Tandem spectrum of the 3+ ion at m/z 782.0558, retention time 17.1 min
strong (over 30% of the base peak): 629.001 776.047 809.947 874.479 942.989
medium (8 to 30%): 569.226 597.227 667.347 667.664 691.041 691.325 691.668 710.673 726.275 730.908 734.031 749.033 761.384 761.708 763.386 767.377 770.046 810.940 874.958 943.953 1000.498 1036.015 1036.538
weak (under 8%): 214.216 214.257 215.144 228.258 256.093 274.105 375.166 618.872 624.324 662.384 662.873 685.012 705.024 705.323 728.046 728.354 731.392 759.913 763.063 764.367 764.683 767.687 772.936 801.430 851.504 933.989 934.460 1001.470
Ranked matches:
1. GSEADHEGTHSTKRGHAKSRPV 99%
Molecular formula: C95H154N36O34
Mass error: +1.2 ppm
Explained intensity: 52%
Backbone bonds with an ion: 12 of 21
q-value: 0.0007
From protein: Fibrinogen alpha chain (FGA, P02671)
Residues: 608-629
Protein's organism: Homo sapiens
Order taken from the database: G1-S2, G8-T9, T12-R14, G15-K18, S19-R20, P21-V22
Annotated peaks:
mz,ion
215.144,y2
256.093,b3-H2O
274.105,b3
569.226,a6
597.227,b6
618.872,y11++
662.384,y12++
726.275,b7
730.908,y13++
734.031,y20+++
772.936,y14-NH3++
776.047,prec-H2O+++
801.430,y15-NH3++
809.947,y15++
851.504,y8
874.479,y16++
933.989,y17-H2O++
934.460,y17-NH3++
942.989,y17++
943.953,b18++
1000.498,y18++
1036.015,y19++

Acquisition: Source species: Homo sapiens. The sample: material: blood serum; clinical group: healthy; extract: endogenous peptides (below 10 kDa ultrafiltrate, C18 desalted). Digestion: none; peptides measured without protease treatment. The mass spectrometer was Q Exactive HF.